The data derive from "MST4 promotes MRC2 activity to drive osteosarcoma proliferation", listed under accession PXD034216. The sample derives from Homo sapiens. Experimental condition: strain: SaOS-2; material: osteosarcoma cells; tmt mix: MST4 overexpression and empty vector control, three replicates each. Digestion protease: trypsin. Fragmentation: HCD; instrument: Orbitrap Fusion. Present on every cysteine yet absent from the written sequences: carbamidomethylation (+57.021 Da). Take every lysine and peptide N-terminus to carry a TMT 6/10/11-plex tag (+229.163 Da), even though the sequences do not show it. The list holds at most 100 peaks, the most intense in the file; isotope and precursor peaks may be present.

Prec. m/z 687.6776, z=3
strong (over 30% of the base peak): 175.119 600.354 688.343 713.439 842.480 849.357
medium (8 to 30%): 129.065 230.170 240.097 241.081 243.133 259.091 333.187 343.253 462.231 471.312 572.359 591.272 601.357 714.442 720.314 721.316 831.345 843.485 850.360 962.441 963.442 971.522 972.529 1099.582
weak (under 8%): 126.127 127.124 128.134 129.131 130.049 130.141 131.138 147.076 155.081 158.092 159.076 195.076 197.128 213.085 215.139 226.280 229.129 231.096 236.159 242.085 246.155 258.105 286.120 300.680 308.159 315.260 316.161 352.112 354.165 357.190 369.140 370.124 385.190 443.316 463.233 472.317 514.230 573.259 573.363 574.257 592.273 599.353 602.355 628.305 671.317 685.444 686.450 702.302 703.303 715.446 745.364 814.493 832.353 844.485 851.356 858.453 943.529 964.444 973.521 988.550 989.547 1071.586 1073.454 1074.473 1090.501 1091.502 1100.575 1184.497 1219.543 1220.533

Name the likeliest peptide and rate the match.
IQELEEQLEEEESAR
Assignment confidence: confident
Other contenders: n/a

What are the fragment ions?
ion	m/z
y1 +R	175.119
y2 +A	246.155
y3 +S	333.187
y4 +E	462.231
y5 +E	591.272
y6 +E	720.314
y7 +E	849.357
y8 +L	962.441
y9 +Q	1090.501
y10 +E	1219.543
b1 +I	343.253
b2 +Q	471.312
b3 +E	600.354
b4 +L	713.439
b5 +E	842.480
b6 +E	971.522
b7 +Q	1099.582
y1-NH3	158.092
y2-NH3	229.129
y3-NH3	316.161
y5-H2O	573.259
y6-H2O	702.302
y7-H2O	831.345
a1	315.260
a2	443.316
a3	572.359
a4	685.444
a6	943.529
a7	1071.586
int(SA)	159.076
int(EL-CO)	215.139
int(EE-CO)	231.096
int(EE-H2O)	241.081
int(EL)	243.133
int(EE)	259.091
intact tag	230.170
reporter ion	126.127
reporter ion	127.124
reporter ion	128.134
reporter ion	129.131
reporter ion	130.141
reporter ion	131.138
int(EE-H2O) 13C	242.085
y4 13C	463.233
b2 13C	472.317
a3 13C	573.363
y5 13C	592.273
b3 13C	601.357
b3 13C2	602.355
a4 13C	686.450
y6-H2O 13C	703.303
b4 13C	714.442
b4 13C2	715.446
y6 13C	721.316
y7-H2O 13C	832.353
b5 13C	843.485
b5 13C2	844.485
y7 13C	850.360
y7 13C2	851.356
y8 13C	963.442
y8 13C2	964.444
b6 13C	972.529
y9 13C	1091.502